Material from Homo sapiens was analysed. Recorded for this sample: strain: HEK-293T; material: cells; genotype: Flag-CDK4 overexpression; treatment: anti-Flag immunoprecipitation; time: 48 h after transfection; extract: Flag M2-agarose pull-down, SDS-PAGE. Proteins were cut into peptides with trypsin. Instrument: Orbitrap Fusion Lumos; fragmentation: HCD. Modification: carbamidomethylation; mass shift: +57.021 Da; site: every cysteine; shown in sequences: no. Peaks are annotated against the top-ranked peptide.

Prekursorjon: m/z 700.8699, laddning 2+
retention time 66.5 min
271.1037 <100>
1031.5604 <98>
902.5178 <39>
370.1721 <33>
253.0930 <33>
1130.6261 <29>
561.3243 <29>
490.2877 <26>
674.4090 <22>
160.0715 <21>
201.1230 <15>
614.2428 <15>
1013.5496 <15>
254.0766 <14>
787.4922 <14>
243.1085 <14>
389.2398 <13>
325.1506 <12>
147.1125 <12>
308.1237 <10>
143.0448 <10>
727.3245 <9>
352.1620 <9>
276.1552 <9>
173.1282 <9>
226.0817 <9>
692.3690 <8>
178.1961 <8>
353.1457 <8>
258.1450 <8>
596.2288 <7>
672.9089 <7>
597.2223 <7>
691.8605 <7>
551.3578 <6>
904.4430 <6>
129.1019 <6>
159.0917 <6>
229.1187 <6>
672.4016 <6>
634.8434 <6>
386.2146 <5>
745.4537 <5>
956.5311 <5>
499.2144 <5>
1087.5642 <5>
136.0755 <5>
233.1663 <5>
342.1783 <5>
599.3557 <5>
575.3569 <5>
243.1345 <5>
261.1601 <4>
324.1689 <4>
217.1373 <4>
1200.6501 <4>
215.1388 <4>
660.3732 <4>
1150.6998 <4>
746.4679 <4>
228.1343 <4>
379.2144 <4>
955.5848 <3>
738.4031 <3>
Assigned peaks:
ion	m/z
y1-H2O	129.1019
b1	143.0448
y1	147.1125
int VE-CO	201.1230
int TL	215.1388
int QV	228.1343
int VE	229.1187
a2	243.1085
int LE	243.1345
b2-H2O	253.0930
b2-NH3	254.0766
y2-H2O	258.1450
b2	271.1037
y2	276.1552
a3	342.1783
b3-H2O	352.1620
b3-NH3	353.1457
b3	370.1721
y3	389.2398
y4	490.2877
b4	499.2144
y5	561.3243
b5-H2O	596.2288
b5	614.2428
y6	674.4090
prec-H2O++	691.8605
b6	727.3245
y7	787.4922
y8	902.5178
y9-H2O	1013.5496
y9	1031.5604
y10	1130.6261
Proposed sequence: (fo)-NQVEDLLATLEK, probability 75%
Neutral mass: 1399.725 Da